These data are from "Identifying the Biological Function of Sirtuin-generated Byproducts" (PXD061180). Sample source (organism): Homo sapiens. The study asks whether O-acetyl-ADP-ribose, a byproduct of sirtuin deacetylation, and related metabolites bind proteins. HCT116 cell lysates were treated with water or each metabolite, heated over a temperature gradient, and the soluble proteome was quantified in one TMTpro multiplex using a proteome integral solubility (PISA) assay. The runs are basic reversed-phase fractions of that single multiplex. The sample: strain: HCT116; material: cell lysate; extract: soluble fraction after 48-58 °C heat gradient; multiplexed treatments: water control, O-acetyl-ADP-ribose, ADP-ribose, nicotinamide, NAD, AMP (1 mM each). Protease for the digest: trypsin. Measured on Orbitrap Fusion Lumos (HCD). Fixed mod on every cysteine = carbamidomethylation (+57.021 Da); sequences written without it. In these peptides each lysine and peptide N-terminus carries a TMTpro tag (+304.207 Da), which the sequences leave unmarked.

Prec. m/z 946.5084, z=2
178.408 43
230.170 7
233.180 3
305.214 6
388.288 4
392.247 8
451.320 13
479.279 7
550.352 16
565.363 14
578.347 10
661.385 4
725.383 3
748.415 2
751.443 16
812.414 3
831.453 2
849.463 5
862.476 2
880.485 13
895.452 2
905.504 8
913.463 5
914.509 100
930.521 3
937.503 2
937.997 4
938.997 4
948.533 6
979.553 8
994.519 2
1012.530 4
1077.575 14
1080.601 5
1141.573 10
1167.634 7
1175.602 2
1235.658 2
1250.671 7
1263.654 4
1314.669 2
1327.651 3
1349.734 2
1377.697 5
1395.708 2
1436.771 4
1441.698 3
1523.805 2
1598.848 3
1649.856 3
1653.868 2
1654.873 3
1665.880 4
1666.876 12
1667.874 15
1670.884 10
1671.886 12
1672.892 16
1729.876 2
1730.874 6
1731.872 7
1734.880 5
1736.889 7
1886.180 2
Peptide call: SSVM(+15.99)STVEWNK
Certainty: 0.99
Not ruled out: none in contention
Formula: C70[13C]14H136N16[15N]4O26S
Share of listed intensity explained: 63%
Backbone bonds with an ion: 10 of 10
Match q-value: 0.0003
Protein's organism: Homo sapiens
Specificity: one end was not made by the enzyme
Peak annotations: 305.214 -> cleaved tag | 392.247 -> b1 | 451.320 -> y1 | 479.279 -> b2 | 550.352 -> a3 | 565.363 -> y2 | 578.347 -> b3 | 661.385 -> b4-CH4SO | 725.383 -> b4 | 748.415 -> b5-CH4SO | 751.443 -> y3 | 812.414 -> b5 | 849.463 -> b6-CH4SO | 862.476 -> y4-H2O | 880.485 -> y4 | 895.452 -> b6-H2O | 913.463 -> b6 | 914.509 -> prec-CH4SO++ | 937.503 -> prec-H2O++ | 937.997 -> prec-NH3++ | 948.533 -> b7-CH4SO | 979.553 -> y5 | 994.519 -> b7-H2O | 1012.530 -> b7 | 1077.575 -> b8-CH4SO | 1080.601 -> y6 | 1141.573 -> b8 | 1167.634 -> y7 | 1250.671 -> y8-CH4SO | 1263.654 -> b9-CH4SO | 1314.669 -> y8 | 1327.651 -> b9 | 1349.734 -> y9-CH4SO | 1377.697 -> b10-CH4SO | 1436.771 -> y10-CH4SO | 1441.698 -> b10